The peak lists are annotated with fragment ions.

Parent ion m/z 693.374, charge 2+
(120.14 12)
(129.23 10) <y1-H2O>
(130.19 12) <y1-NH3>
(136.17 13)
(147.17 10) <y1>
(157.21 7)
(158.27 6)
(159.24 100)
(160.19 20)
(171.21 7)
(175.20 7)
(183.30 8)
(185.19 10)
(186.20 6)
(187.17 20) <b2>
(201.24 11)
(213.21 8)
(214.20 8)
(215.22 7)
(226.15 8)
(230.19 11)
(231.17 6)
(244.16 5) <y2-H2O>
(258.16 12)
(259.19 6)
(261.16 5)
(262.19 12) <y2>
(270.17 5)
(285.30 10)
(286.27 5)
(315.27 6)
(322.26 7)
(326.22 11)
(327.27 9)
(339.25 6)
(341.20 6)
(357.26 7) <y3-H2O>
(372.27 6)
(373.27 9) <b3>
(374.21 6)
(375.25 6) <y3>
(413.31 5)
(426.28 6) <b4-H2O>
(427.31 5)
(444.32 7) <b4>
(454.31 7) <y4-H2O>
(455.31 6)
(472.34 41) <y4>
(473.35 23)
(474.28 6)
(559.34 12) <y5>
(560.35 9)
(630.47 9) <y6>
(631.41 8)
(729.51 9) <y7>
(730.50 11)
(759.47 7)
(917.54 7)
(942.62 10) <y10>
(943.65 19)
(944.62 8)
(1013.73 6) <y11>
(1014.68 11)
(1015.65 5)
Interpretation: SVWAGGVVASPLDK [near certain, 99%]
Mods: none
Elemental formula: C63H100N16O19
Calculated mass: 1384.7351 Da
Intensity explained: 29%
Bond coverage: 10 of 13
Protein's organism: Apis mellifera
Peptide ends: one end was not made by the enzyme
Order not shown by the fragments: S1-V2, G5-V7

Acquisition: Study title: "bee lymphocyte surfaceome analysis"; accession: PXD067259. The sample originates from Apis mellifera. Experimental condition: material: hemocytes; extract: cell-surface tryptic shaving peptides. Protein cleavage by trypsin. Which instrument and fragmentation? Orbitrap Exploris 240 and HCD. Expect fragment mass errors of up to 0.5 m/z.